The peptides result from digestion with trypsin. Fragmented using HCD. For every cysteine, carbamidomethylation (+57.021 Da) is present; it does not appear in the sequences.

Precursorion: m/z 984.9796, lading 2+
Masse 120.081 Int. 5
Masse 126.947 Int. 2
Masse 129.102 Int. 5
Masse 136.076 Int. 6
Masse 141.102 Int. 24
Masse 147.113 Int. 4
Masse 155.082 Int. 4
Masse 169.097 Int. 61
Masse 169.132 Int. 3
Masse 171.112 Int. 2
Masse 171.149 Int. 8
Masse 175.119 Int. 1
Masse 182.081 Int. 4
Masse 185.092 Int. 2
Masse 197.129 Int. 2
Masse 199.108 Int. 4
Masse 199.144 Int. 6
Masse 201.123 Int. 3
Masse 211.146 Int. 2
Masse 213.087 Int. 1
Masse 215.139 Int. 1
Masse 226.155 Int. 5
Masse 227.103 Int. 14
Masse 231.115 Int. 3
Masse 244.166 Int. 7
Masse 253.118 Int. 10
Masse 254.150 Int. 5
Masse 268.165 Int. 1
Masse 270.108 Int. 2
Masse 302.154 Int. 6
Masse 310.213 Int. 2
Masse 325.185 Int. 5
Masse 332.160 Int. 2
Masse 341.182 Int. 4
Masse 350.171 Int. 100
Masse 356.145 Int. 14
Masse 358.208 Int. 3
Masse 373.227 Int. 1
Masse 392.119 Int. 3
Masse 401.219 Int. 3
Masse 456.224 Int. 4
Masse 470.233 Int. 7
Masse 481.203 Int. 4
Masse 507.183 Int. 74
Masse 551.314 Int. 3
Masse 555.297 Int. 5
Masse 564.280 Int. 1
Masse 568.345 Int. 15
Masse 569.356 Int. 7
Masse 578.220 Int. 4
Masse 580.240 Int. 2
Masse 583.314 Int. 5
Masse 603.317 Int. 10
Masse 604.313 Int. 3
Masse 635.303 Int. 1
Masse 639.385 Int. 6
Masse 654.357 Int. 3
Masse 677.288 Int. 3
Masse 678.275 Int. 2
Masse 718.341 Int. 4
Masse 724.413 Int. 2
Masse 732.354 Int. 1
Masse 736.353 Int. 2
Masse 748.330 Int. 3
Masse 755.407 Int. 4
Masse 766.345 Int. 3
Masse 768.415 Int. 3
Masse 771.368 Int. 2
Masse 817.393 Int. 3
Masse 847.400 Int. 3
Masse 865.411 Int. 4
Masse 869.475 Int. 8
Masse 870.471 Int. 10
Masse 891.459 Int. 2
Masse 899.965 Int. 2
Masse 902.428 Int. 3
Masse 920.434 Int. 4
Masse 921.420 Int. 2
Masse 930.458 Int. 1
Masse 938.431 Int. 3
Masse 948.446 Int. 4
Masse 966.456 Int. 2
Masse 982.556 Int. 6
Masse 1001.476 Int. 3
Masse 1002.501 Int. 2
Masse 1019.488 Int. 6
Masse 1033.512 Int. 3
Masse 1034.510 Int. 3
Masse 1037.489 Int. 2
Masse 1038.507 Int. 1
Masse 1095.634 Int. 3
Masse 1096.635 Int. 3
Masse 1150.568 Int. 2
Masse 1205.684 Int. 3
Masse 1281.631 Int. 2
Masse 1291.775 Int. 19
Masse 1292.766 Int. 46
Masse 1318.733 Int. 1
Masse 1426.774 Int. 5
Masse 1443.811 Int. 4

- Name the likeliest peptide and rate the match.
  VMAVYDSVTAITDPGVPAY
P(correct): 0.99
Other possibilities: none close

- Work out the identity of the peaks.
  136.076 is Y immonium, 182.081 is y1, 231.115 is b2, 253.118 is y2, 254.150 is internal-PGV, 268.165 is internal-VPA, 270.108 is internal-DPG, 302.154 is b3, 325.185 is internal-GVPA, 332.160 is y3-H2O, 350.171 is y3, 373.227 is a4, 401.219 is b4, 564.280 is b5, 603.317 is y6, 718.341 is y7, 748.330 is b7-H2O, 766.345 is b7, 847.400 is b8-H2O, 865.411 is b8, 948.446 is b9-H2O, 966.456 is b9, 1019.488 is b10-H2O, 1037.489 is b10, 1150.568 is b11

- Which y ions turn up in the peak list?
  y1, y2, y3, y6 and y7.

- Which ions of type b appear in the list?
  b2, b3, b4, b5, b7, b8, b9, b10 and b11.